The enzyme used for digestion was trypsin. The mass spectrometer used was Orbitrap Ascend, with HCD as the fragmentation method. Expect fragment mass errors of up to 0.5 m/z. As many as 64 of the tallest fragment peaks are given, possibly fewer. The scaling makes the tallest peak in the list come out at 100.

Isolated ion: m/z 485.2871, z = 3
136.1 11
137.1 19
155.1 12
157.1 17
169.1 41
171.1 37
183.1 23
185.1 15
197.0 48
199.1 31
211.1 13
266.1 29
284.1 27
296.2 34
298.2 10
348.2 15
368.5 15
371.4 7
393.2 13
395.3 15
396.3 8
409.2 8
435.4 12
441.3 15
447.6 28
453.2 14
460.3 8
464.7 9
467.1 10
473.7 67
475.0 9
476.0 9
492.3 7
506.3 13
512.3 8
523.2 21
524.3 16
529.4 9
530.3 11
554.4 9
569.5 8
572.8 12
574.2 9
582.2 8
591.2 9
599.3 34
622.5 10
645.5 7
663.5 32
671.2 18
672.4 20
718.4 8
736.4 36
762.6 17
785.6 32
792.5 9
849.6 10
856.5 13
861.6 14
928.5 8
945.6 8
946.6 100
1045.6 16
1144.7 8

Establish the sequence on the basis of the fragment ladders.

At charge 3+, a precursor m/z of 485.2871 gives a neutral mass of 1452.839 Da.

The y ladder begins at 19.018 (water plus a proton) and is read from the C-terminus:
y 155.1: +136.1 = an open gap
y 284.1: +129.0 = E
y 512.3: +228.2 = a gap, perhaps D + L/I, or E + V, or M + P, or N + N
y 599.3: +87.0 = S
y 736.4: +137.1 = H
y 849.6: +113.2 = L/I
y 946.6: +97.0 = P
y 1045.6: +99.0 = V
y 1144.7: +99.1 = V
Delta (MH+ - last y): 309.1 = an open gap

Reading the b ions from the N-terminus, with a proton (1.007) as the start:
b2 211.1: +210.1 = a gap, perhaps L/I + P
b4 409.2: +198.1 = a gap, perhaps P + T, or V + V

Given the precursor mass, the b ion at 211.1 and the y ion at 1144.7 break bonds that are 99.1 apart: V

From these steps alone: [210.1 Da]VVVPLHS[228.2 Da]E[136.1 Da]. Any L could be I.

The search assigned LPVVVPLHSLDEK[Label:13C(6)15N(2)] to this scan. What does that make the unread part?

LP accounts for the 210.1 gap (calc. 210.137).
LD accounts for the 228.2 gap (calc. 228.111).
K[Label:13C(6)15N(2)] accounts for the 136.1 gap (calc. 136.109).
Peptide mass: 1452.843 Da (calculated).

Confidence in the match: 99%
Labelled peaks:
155.1,y1
284.1,y2
512.3,y4
599.3,y5
736.4,y6
849.6,y7
946.6,y8
473.7,y8^2
1045.6,y9
523.2,y9^2
1144.7,y10
572.8,y10^2
622.5,y11^2
671.2,y12^2
211.1,b2
409.2,b4
137.1,y1-H2O
266.1,y2-H2O
928.5,y8-H2O
183.1,a2
718.4,y6-H2O or b7